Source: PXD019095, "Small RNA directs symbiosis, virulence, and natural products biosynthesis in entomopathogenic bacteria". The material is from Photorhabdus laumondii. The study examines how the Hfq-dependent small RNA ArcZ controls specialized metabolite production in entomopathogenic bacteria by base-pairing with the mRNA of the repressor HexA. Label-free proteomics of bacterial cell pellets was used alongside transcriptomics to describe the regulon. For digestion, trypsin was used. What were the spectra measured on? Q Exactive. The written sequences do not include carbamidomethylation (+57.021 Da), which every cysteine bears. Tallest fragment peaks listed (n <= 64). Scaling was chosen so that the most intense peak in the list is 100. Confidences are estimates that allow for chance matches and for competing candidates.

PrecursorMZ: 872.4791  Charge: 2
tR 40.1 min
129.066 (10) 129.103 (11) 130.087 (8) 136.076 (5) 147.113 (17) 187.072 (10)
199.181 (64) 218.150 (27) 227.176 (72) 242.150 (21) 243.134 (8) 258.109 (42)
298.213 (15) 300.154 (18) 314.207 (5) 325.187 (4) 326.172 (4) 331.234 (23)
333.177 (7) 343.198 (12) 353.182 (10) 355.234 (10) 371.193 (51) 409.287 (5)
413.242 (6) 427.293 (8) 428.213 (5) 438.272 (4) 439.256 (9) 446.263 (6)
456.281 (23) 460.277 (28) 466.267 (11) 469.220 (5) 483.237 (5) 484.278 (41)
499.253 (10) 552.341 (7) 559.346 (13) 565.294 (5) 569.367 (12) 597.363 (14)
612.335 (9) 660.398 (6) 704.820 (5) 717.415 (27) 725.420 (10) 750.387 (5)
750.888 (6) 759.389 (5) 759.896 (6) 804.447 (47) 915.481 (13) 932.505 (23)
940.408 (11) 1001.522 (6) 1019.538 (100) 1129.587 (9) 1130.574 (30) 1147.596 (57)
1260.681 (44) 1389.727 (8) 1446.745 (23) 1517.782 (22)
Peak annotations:
- y1 +K, 147.113
- y2 +A, 218.150
- y3 +L, 331.234
- y4 +E, 460.277
- y5 +V, 559.346
- y6 +T, 660.398
- y7 +G, 717.415
- y8 +S, 804.447
- y9 +Q, 932.505
- y10 +S, 1019.538
- y11 +Q, 1147.596
- y12 +L, 1260.681
- y13 +E, 1389.727
- y14 +G, 1446.745
- y15 +A, 1517.782
- y15^2+, 759.389
- b2 +LL, 227.176
- b3 +A, 298.213
- b4 +G, 355.234
- b5 +E, 484.278
- b6 +L, 597.363
- b7 +Q, 725.420
- y1-18, 129.103
- y1-17, 130.087
- y3-17, 314.207
- y9-17, 915.481
- y10-18, 1001.522
- y11-18, 1129.587
- y11-17, 1130.574
- y11-18^2+, 565.294
- y15-18^2+, 750.387
- y15-17^2+, 750.888
- b5-18, 466.267
- a2, 199.181
- a5, 456.281
- a6, 569.367
- int AG, 129.066
- int GE, 187.072
- int LQ, 242.150
- int EL, 243.134
- int AGE, 258.109
- int GEL, 300.154
- int ELQ-18, 353.182
- int ELQ, 371.193
- int VELA, 413.242
- int GELQ, 428.213
- y15^2+ isotope, 759.896
Best hit: LLAGELQSQSGTVELAK
Confidence: 99%
Modifications: none
Molecular formula: C75H130N20O27
Calculated mass: 1742.9414 Da
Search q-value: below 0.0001
Protein: Probable ATP-binding protein YheS (GPY51_12340, A0A6L9JPA9)
Taxon: Photorhabdus laumondii